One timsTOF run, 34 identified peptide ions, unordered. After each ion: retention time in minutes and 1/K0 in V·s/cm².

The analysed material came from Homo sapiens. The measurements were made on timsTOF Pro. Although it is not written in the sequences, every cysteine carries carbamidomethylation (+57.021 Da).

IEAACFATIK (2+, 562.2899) RT 48.4 min; 1/K0 = 0.882
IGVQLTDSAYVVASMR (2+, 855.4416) RT 74.7 min; 1/K0 = 1.093
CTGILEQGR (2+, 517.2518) RT 27.8 min; 1/K0 = 0.842
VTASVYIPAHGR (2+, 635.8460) RT 34.5 min; 1/K0 = 0.992
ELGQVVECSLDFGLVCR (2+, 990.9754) RT 86.4 min; 1/K0 = 1.158
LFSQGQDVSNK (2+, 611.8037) RT 42.4 min; 1/K0 = 0.902
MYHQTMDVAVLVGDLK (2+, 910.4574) RT 72.5 min; 1/K0 = 1.162
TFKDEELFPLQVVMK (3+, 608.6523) RT 82.0 min; 1/K0 = 0.842
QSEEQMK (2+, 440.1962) RT 13.2 min; 1/K0 = 0.788
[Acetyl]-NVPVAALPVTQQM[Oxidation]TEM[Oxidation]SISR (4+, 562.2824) RT 74.0 min; 1/K0 = 0.844
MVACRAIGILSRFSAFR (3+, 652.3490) RT 59.0 min; 1/K0 = 0.910
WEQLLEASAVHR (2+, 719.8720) RT 49.3 min; 1/K0 = 1.033
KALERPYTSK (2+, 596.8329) RT 7.2 min; 1/K0 = 0.885
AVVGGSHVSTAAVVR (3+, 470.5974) RT 30.6 min; 1/K0 = 0.798
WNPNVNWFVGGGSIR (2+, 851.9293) RT 79.4 min; 1/K0 = 1.067
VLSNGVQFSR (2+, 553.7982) RT 37.1 min; 1/K0 = 0.887
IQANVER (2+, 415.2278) RT 20.7 min; 1/K0 = 0.788
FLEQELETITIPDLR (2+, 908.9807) RT 93.1 min; 1/K0 = 1.123
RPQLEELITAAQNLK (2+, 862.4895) RT 71.2 min; 1/K0 = 1.118
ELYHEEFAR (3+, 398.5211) RT 32.8 min; 1/K0 = 0.784
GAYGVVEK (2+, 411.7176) RT 21.8 min; 1/K0 = 0.769
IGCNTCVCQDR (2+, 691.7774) RT 23.2 min; 1/K0 = 0.940
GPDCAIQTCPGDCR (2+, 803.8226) RT 30.1 min; 1/K0 = 1.032
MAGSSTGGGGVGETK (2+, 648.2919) RT 31.3 min; 1/K0 = 0.936
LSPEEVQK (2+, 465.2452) RT 26.9 min; 1/K0 = 0.816
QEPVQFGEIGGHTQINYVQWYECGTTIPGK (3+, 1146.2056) RT 80.1 min; 1/K0 = 1.137
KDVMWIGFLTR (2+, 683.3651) RT 74.9 min; 1/K0 = 0.979
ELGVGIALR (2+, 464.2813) RT 55.6 min; 1/K0 = 0.830
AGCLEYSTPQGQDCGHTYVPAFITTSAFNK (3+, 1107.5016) RT 73.4 min; 1/K0 = 1.117
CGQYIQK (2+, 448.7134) RT 12.9 min; 1/K0 = 0.805
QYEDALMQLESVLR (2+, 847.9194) RT 95.5 min; 1/K0 = 1.069
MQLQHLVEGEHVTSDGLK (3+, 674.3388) RT 48.9 min; 1/K0 = 0.959
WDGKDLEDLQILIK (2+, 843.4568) RT 82.3 min; 1/K0 = 1.154
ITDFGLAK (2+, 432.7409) RT 42.8 min; 1/K0 = 0.793